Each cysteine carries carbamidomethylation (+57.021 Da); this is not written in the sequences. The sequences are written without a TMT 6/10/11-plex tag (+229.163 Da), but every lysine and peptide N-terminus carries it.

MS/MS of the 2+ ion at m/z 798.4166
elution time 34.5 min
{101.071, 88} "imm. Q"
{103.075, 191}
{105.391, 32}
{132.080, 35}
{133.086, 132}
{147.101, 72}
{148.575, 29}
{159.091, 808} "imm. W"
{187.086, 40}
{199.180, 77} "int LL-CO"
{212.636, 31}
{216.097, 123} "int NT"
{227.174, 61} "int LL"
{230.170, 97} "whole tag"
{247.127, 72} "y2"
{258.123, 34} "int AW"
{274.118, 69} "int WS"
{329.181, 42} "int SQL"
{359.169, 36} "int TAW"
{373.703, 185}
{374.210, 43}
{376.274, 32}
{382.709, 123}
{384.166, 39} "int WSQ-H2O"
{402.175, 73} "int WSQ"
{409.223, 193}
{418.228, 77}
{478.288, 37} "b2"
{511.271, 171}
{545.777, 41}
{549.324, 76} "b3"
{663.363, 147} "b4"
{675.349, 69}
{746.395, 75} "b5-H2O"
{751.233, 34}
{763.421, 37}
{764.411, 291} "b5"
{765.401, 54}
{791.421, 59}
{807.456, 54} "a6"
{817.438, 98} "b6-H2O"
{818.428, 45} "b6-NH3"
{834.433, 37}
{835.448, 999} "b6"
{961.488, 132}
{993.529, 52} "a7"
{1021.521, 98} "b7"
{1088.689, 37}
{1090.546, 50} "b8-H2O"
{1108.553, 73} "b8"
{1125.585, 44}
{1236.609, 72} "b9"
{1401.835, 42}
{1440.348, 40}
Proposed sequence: TFANTAWSQLLD (99%)
Mods: only the fixed ones
Chemical formula: C70[13C]4H111N16[15N]O22
Calculated mass: 1594.8194 Da
Share of listed intensity explained: 65%
Backbone bonds with an ion: 9 of 11
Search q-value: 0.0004
Protein match: Peptide deformylase (A0A3Q3AMM4)
Protein's organism: Gallus gallus
Neutral mass: 1594.819 Da
Order not fixed by the main ion series: T1-F2, L11-D12

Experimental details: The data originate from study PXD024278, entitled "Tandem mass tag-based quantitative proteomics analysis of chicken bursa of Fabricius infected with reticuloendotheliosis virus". The sample was sourced from Gallus gallus. Cleaved with trypsin. Spectra were recorded on Q Exactive Plus using HCD fragmentation.